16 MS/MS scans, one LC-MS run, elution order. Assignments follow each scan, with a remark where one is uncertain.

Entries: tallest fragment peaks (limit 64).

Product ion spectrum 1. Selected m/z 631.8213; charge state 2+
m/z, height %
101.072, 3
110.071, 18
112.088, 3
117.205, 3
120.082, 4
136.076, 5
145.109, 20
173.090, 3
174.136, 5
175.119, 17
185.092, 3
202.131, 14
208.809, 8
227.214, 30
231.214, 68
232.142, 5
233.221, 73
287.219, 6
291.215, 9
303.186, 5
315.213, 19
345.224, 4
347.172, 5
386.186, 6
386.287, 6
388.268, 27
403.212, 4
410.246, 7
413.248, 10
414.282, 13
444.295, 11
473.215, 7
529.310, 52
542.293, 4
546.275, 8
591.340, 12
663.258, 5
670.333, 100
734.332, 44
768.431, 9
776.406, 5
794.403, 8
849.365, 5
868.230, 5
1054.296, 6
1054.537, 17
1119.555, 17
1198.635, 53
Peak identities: {"y1 +R": 175.12, "y3 +PM": 403.21, "y6 +PM(ox)S": 734.33, "y7 +D": 849.37, "b1 +(itraq4)-G": 202.13, "b2 +L": 315.21, "b3 +V": 414.28, "b4 +D": 529.31, "y3-NH3": 386.19, "y4-NH3": 473.22, "y6-CH4SO": 670.33, "a1": 174.14, "a2": 287.22, "a3": 386.29, "immonium R-NH3": 112.09, "tag ion": 145.11}
First choice: (itraq4)-GLVDPM(ox)SPMR [very strong, 99%]

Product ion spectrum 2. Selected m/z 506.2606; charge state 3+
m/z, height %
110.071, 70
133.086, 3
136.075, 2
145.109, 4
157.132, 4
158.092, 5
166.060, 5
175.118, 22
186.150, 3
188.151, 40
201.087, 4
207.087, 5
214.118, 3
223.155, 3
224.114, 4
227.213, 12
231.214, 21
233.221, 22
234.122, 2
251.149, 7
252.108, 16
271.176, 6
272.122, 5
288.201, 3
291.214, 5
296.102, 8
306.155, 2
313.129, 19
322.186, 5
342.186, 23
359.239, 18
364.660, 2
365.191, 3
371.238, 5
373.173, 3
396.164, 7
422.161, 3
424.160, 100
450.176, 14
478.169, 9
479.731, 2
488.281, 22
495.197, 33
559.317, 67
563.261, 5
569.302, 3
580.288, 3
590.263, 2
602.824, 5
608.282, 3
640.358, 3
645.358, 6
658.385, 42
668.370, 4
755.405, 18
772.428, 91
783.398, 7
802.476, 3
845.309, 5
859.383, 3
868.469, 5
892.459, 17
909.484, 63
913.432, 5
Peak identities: {"y1 +R": 175.12, "y2 +I": 288.20, "y3 +A": 359.24, "y4 +E": 488.28, "y5 +A": 559.32, "y6 +V": 658.39, "y7 +N": 772.43, "y8 +H": 909.48, "b1 +(itraq4)-C(triox)": 296.10, "b2 +Q": 424.16, "b3 +A": 495.20, "b4 +I": 608.28, "b5++ +H": 373.17, "b6 +N": 859.38, "b7++ +V": 479.73, "y1-NH3": 158.09, "y2-NH3": 271.18, "y7-NH3": 755.41, "y8-NH3": 892.46, "y11-NH3++": 602.82, "b3-NH3": 478.17, "b5-NH3++": 364.66, "a2": 396.16, "a4": 580.29, "internal AE": 201.09, "internal NV": 214.12, "internal IH-CO": 223.16, "internal HN-CO": 224.11, "internal IH": 251.15, "internal HN": 252.11, "internal AEA": 272.12, "internal AIH": 322.19, "internal IHN": 365.19, "immonium H": 110.07, "tag ion": 145.11}
First choice: (itraq4)-C(triox)QAIHNVAEAIR [strong, 90%]

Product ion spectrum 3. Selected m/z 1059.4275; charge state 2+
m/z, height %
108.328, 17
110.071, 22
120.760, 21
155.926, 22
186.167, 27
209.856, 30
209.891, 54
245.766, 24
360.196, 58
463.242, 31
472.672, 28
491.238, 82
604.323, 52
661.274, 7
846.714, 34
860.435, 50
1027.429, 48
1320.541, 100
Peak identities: {"b2 +(itraq4)-SQ": 360.20, "b3 +M": 491.24, "b4 +L": 604.32, "b6 +QQ": 860.44, "b10": 1320.54, "a3": 463.24, "immonium H": 110.07}
First choice: (itraq4)-SQMLQQSSC(mmts)HVM(ox)QQQC(mmts) [moderate, 80%]

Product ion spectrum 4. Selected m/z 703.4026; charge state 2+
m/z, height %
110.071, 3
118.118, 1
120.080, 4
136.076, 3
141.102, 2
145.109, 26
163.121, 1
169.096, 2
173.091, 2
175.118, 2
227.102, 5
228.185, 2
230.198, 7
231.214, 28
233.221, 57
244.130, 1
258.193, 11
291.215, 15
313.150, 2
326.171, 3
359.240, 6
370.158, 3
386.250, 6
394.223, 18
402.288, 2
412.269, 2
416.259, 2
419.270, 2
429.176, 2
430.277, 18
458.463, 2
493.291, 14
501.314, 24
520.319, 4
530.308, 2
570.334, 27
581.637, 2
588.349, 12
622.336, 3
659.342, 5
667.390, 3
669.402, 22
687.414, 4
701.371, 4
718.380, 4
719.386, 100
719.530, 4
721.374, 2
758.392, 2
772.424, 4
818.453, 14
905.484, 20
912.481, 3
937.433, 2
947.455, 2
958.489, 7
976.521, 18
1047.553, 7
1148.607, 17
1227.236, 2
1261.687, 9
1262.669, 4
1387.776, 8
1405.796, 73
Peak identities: {"y1 +K(itraq4)": 291.22, "y2 +C": 394.22, "y3 +V": 493.29, "y4 +E": 622.34, "y5 +P": 719.39, "y6 +V": 818.45, "y7 +S": 905.48, "y8 +A": 976.52, "y9 +A": 1047.55, "y10 +T": 1148.61, "b1 +(itraq4)-L": 258.19, "b2 +T": 359.24, "b3 +A": 430.28, "b4 +A": 501.31, "b5 +S": 588.35, "b6 +V": 687.41, "y5-H2O": 701.37, "b3-H2O": 412.27, "b5-H2O": 570.33, "b6-H2O": 669.40, "a1": 230.20, "precursor": 1405.80, "internal TA": 173.09, "internal PE": 227.10, "internal TAA": 244.13, "internal VPE": 326.17, "internal PEVC": 429.18, "tag ion": 145.11}
First choice: (itraq4)-LTAASVPEVCK(itraq4) [very strong, 99%]

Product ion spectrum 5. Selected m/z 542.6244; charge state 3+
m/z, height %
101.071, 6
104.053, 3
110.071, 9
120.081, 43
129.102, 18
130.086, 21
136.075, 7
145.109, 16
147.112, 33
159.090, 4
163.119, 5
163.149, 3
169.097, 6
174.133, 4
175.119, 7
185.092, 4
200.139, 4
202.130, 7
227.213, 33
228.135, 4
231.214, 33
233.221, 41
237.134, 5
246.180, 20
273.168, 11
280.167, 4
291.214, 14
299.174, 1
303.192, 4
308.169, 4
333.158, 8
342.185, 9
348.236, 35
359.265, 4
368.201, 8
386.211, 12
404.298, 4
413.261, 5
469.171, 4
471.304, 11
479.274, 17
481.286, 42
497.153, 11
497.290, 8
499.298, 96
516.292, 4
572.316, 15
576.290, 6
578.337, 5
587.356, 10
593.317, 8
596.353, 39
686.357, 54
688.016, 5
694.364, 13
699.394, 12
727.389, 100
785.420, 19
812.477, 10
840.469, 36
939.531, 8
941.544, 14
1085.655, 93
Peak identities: {"y1 +K(itraq4)": 291.21, "y2 +G": 348.24, "y3 +M": 479.27, "y4 +N": 593.32, "y5 +T": 694.36, "b1 +(itraq4)-Q": 273.17, "b4 +IAN(deam)": 572.32, "b5 +N": 686.36, "b6 +V": 785.42, "y4-NH3": 576.29, "immonium Q": 101.07, "immonium M": 104.05, "immonium F": 120.08, "tag ion": 145.11}
First choice: (itraq4)-QIAN(deam)NVFTNMGK(itraq4) [strong, 95%]

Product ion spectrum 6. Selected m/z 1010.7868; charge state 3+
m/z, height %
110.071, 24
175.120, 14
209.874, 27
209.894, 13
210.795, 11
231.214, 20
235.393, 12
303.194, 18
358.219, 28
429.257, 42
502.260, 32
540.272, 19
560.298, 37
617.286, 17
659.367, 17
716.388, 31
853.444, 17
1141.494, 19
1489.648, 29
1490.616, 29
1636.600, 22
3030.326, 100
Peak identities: {"y1 +R": 175.12, "y4 +TPE": 502.26, "y5 +D": 617.29, "b3 +(itraq4)-AAA": 358.22, "b4 +A": 429.26, "b5 +M": 560.30, "b6 +V": 659.37, "b7 +G": 716.39, "b8 +H": 853.44, "b10++ +PE": 540.27, "precursor": 3030.33, "immonium H": 110.07}
First choice: (itraq4)-AAAAMVGHPEWEFPHDSGTYN(deam)DTPER [strong, 90%]

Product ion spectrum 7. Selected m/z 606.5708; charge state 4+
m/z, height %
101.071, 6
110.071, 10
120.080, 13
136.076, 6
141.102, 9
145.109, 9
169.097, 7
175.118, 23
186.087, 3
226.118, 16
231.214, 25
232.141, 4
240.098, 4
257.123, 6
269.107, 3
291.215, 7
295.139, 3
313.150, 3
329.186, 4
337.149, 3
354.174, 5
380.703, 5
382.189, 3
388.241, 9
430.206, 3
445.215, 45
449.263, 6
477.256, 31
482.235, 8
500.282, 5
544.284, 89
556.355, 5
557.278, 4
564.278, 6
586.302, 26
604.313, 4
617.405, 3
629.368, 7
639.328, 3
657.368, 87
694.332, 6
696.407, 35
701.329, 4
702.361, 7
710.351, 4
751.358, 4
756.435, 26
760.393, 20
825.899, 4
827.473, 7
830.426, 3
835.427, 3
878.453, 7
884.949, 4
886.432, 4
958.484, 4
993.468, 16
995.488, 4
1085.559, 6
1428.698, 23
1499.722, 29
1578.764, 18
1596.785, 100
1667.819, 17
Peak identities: {"y1 +R": 175.12, "y3 +GR": 388.24, "y5 +TD": 604.31, "y13": 1428.70, "y14 +A": 1499.72, "y15 +P": 1596.79, "y16 +A": 1667.82, "b3 +(itraq4)-QGD": 445.22, "b4 +V": 544.28, "b5 +I": 657.37, "b6 +V": 756.44, "b7 +A": 827.47, "y5-H2O": 586.30, "y6-H2O": 701.33, "y8-NH3": 886.43, "y15-H2O": 1578.76, "y16-NH3++": 825.90, "a5": 629.37, "internal AP-CO": 141.10, "internal AP": 169.10, "internal PAG": 226.12, "internal MH": 269.11, "internal PAGS": 313.15, "internal IMH": 382.19, "internal TDGR": 430.21, "internal PAGSIM": 557.28, "immonium Q": 101.07, "immonium H": 110.07, "tag ion": 145.11}
First choice: (itraq4)-QGDVIVAPAGSIMHLAN(deam)TDGRR [moderate, 70%]

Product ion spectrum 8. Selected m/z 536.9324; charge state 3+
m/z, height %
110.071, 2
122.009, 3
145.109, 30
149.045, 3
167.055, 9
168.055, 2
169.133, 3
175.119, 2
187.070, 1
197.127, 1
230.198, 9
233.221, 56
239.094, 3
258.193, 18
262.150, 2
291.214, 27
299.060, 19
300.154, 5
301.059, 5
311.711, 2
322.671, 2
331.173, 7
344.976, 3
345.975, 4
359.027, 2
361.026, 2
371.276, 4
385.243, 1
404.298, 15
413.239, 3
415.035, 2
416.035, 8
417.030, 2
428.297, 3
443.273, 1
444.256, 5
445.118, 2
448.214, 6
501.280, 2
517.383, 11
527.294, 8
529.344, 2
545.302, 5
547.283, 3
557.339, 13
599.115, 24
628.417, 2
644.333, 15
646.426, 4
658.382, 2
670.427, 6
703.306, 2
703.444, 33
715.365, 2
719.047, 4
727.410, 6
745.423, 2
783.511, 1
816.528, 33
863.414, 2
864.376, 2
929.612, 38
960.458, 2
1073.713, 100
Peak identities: {"y1 +R": 175.12, "y2 +S": 262.15, "y4 +GE": 448.21, "y5 +V": 547.28, "y6 +P": 644.33, "y6++": 322.67, "y7 +A": 715.37, "y8 +C(mmts)": 864.38, "b2 +(itraq4)-AD": 331.17, "b3 +I": 444.26, "b4 +T": 545.30, "b5 +L": 658.38, "b6 +S": 745.42, "b4-H2O": 527.29, "b6-H2O": 727.41, "tag ion": 145.11}
First choice: (itraq4)-ADITLSC(mmts)APVGESR [strong, 90%]

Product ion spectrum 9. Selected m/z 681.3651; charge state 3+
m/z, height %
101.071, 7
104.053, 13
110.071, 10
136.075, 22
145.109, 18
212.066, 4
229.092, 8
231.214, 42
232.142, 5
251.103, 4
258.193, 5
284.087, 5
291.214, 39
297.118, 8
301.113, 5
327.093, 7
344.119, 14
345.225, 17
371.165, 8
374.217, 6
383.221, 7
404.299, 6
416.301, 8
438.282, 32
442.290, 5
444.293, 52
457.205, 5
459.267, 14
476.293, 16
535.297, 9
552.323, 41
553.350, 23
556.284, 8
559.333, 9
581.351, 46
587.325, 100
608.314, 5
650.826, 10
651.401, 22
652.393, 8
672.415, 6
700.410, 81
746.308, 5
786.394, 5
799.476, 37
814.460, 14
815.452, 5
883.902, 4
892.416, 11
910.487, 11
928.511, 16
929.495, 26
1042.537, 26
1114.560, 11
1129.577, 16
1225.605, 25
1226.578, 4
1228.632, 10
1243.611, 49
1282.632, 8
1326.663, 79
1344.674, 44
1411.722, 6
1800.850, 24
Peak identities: {"y1 +K(itraq4)": 291.21, "y2 +F": 438.28, "y3 +N": 552.32, "y4 +V": 651.40, "y5 +Y": 814.46, "y6 +N(deam)": 929.50, "y8 +GQ": 1114.56, "y9 +E": 1243.61, "b1 +(itraq4)-L": 258.19, "b2 +S": 345.23, "b3 +N": 459.27, "b4 +Q": 587.33, "b5 +L": 700.41, "b6 +V": 799.48, "b7 +E": 928.51, "b10 +GQN(deam)": 1228.63, "y3-NH3": 535.30, "y9-H2O": 1225.61, "y9-NH3": 1226.58, "a4": 559.33, "a5": 672.42, "internal GQN(deam)": 301.11, "immonium Q": 101.07, "immonium Y": 136.08, "tag ion": 145.11}
First choice: (itraq4)-LSNQLVEGQN(deam)YVNFK(itraq4) [very strong, 98%]

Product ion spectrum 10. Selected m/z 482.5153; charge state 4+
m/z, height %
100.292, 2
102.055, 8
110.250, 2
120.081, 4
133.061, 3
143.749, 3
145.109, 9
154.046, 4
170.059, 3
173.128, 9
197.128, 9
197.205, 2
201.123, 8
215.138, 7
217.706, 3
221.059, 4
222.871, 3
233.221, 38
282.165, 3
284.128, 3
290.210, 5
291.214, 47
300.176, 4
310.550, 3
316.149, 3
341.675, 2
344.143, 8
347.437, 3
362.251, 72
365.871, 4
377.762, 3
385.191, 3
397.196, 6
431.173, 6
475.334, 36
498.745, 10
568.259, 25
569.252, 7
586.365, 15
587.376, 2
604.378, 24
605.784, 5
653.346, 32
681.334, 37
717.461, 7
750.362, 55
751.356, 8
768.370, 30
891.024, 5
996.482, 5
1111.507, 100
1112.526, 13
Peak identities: {"y1 +K(itraq4)": 291.21, "y2 +A": 362.25, "y3 +I": 475.33, "y4 +E": 604.38, "y5 +I": 717.46, "b1 +(itraq4)-H": 282.17, "b2 +N(deam)": 397.20, "b4 +GN": 568.26, "b5 +I": 681.33, "b6 +S": 768.37, "b8 +LD": 996.48, "b8++": 498.75, "b9 +D": 1111.51, "b10++ +V": 605.78, "y4-H2O": 586.37, "b6-H2O": 750.36, "b6-NH3": 751.36, "a5": 653.35, "internal IS-CO": 173.13, "internal IS": 201.12, "internal SLD": 316.15, "internal LDD": 344.14, "internal SLDD": 431.17, "immonium E": 102.06, "tag ion": 145.11}
First choice: (itraq4)-HN(deam)GNISLDDVIEIAK(itraq4) [strong, 95%]

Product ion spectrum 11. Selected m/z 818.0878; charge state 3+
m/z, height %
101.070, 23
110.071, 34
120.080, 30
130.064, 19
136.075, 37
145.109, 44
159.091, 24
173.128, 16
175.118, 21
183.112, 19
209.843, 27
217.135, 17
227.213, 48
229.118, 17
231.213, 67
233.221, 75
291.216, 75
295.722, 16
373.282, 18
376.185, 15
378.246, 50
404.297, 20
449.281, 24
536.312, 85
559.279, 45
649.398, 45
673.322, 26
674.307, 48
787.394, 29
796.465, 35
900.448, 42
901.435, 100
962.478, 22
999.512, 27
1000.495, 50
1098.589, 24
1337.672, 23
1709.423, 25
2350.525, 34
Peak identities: {"y1 +K(itraq4)": 291.22, "y2 +S": 378.25, "y3 +A": 449.28, "y4 +S": 536.31, "y5 +I": 649.40, "y6 +F": 796.47, "b4": 559.28, "b5 +N(deam)": 674.31, "b6 +I": 787.39, "b7 +N": 901.44, "b8 +V": 1000.50, "internal N(deam)I": 229.12, "immonium Q": 101.07, "immonium F": 120.08, "tag ion": 145.11}
First choice: (itraq4)-LGEDN(deam)INVVEGNEQFISASK(itraq4) [strong, 95%]
Taxon: Bos taurus

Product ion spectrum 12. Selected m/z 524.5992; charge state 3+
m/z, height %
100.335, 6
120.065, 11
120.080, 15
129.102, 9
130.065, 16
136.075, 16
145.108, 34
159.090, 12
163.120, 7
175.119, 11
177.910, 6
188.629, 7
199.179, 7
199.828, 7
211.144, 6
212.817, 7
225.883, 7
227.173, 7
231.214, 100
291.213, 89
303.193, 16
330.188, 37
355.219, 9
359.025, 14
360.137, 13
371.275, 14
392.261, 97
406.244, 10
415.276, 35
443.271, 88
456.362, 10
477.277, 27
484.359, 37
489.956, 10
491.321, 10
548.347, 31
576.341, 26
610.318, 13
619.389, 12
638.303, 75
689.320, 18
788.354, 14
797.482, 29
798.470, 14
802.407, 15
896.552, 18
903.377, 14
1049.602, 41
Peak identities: {"y1 +K(itraq4)": 291.21, "y2 +T": 392.26, "y4 +GV": 548.35, "y5 +A": 619.39, "b2 +(itraq4)-AN": 330.19, "b3 +I": 443.27, "b5 +PC(mmts)": 689.32, "b6 +L": 802.41, "a3": 415.28, "internal IPC(mmts)": 360.14, "tag ion": 145.11}
First choice: (itraq4)-ANIPC(mmts)LC(mmts)AGVTK(itraq4) with an M+2 precursor [strong, 90%]

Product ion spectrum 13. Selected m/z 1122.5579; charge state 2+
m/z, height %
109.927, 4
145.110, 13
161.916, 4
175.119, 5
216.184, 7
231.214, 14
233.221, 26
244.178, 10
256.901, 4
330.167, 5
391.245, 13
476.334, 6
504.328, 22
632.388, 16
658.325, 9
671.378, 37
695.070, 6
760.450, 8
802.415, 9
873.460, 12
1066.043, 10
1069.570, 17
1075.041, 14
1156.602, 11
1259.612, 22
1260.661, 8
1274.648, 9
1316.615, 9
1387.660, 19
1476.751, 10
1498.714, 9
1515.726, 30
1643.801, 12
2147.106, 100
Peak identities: {"y1 +R": 175.12, "y6": 671.38, "y7 +M": 802.42, "y8 +A": 873.46, "b1 +(itraq4)-V": 244.18, "b2 +F": 391.25, "b3 +L": 504.33, "b4 +Q": 632.39, "b5 +Q": 760.45, "a1": 216.18, "a3": 476.33, "tag ion": 145.11}
First choice: (itraq4)-VFLQQQC(mmts)SPM(ox)AMPQSLAR with an M+3 precursor [strong, 90%]
Taxon: Triticum turgidum

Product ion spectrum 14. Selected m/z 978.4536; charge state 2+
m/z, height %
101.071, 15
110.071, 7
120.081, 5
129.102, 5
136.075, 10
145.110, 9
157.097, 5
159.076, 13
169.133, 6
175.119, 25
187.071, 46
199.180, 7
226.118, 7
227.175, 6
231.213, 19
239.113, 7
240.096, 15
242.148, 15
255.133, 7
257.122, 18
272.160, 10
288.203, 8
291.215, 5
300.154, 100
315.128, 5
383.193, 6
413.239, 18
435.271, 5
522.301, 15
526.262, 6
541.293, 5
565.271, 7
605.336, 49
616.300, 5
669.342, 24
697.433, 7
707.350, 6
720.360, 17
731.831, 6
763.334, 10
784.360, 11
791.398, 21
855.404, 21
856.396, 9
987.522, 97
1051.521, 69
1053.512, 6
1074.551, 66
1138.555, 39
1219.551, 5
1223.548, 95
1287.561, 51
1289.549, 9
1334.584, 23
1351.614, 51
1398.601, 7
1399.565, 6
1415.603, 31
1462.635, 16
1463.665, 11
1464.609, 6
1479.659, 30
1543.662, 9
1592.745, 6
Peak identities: {"y1 +R": 175.12, "y2 +L": 288.20, "y3 +F": 435.27, "y4 +S": 522.30, "y5 +M(ox)": 669.34, "y6 +D": 784.36, "y7 +A": 855.40, "y9 +PV": 1051.52, "y9++": 526.26, "y10 +S": 1138.56, "y12 +QC(mmts)": 1415.60, "y13 +Q": 1543.66, "b2 +DA": 187.07, "b3 +L": 300.15, "b4 +L": 413.24, "b5 +Q": 541.29, "b12": 1287.56, "y5-CH4SO": 605.34, "y6-CH4SO": 720.36, "y7-CH4SO": 791.40, "y9-CH4SO": 987.52, "y10-CH4SO": 1074.55, "y11-CH4SO": 1223.55, "y12-CH4SO": 1351.61, "y12-NH3": 1398.60, "y13-CH4SO": 1479.66, "y13-H2O++": 763.33, "y14-CH4SO": 1592.75, "a2": 159.08, "a3": 272.16, "internal LL-CO": 199.18, "internal LL": 227.18, "internal LQ": 242.15, "internal QQ": 257.12, "internal PVAD": 383.19, "immonium Q": 101.07, "immonium F": 120.08}
First choice: DALLQQC(mmts)SPVADM(ox)SFLR [very strong, 99%]

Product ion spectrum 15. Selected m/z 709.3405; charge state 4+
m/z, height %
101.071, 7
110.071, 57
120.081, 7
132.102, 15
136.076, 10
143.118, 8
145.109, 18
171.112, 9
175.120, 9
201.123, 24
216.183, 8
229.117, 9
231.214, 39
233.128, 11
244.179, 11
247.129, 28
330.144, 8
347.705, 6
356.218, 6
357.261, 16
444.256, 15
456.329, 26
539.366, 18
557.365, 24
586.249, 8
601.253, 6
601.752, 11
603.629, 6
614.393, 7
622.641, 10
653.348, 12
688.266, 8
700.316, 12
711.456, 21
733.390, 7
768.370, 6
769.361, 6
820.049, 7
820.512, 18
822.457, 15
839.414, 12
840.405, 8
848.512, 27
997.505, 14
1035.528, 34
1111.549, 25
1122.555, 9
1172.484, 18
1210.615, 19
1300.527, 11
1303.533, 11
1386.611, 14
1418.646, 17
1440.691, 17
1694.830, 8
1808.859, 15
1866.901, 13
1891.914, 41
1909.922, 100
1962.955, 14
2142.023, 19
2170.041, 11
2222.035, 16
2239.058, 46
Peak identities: {"y1 +I": 132.10, "y2 +D": 247.13, "b1 +(itraq4)-V": 244.18, "b2 +L": 357.26, "b3 +V": 456.33, "b6 +TPG": 711.46, "b7 +H": 848.51, "b8 +C(mmts)": 997.51, "b9 +N": 1111.55, "b10 +V": 1210.62, "y2-H2O": 229.12, "b4-H2O": 539.37, "a1": 216.18, "a7": 820.51, "immonium H": 110.07, "immonium Y": 136.08, "tag ion": 145.11}
First choice: (itraq4)-VLVTPGHC(mmts)NVMTVHN(deam)TPYC(mmts)LGLDI with an M+1 precursor [strong, 85%]

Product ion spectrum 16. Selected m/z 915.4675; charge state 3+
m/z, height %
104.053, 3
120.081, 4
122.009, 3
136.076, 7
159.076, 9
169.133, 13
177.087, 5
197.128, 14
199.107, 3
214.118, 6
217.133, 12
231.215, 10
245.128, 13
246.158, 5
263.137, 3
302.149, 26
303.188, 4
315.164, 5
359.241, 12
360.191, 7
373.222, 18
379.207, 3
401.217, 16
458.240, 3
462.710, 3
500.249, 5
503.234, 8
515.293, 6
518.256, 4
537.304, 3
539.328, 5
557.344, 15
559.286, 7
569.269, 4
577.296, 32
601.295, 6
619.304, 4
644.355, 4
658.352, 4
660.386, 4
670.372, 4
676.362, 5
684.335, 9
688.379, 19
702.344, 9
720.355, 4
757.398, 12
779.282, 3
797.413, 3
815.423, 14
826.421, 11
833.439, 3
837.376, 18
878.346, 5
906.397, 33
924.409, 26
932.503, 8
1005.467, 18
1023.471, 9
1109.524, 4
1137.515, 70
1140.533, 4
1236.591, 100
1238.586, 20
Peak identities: {"y2 +GT": 177.09, "y6": 577.30, "y7 +V": 676.36, "b1 +(itraq4)-T": 246.16, "b2 +L": 359.24, "b4 +PT": 557.34, "b5 +M": 688.38, "b6 +C(mmts)": 837.38, "b7 +S": 924.41, "b8 +V": 1023.47, "b9 +N": 1137.52, "b10 +V": 1236.59, "y2-H2O": 159.08, "y4-H2O": 315.16, "y6-H2O": 559.29, "y7-H2O": 658.35, "b4-H2O": 539.33, "b5-H2O": 670.37, "b7-H2O": 906.40, "b8-H2O": 1005.47, "a5": 660.39, "a9": 1109.52, "internal VP-CO": 169.13, "internal VP": 197.13, "internal PT": 199.11, "internal VN": 214.12, "internal PF-CO": 217.13, "internal PF": 245.13, "internal VY": 263.14, "internal PFG": 302.15, "internal PVY": 360.19, "internal VPFG": 401.22, "internal PFGVG": 458.24, "internal PVYGT": 518.26, "internal PVYGTT": 619.30, "immonium M": 104.05, "immonium F": 120.08, "immonium Y": 136.08}
First choice: (itraq4)-TLPTMC(mmts)SVNVPVYGTTTIVPFGVGT [very strong, 99%]

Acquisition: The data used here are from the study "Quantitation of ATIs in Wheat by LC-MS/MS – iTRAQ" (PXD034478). Species listed for the study: Triticum aestivum and Triticum turgidum subsp. durum. Sample details: material: wholemeal flour (grain); extract: total extractable protein (50% 1-propanol, Tris-HCl, DTT), tryptic peptides; itraq mix: control cultivar (114, 116) and ATI-silenced line (115, 117). Protease used: trypsin. Instrument | Q Exactive HF.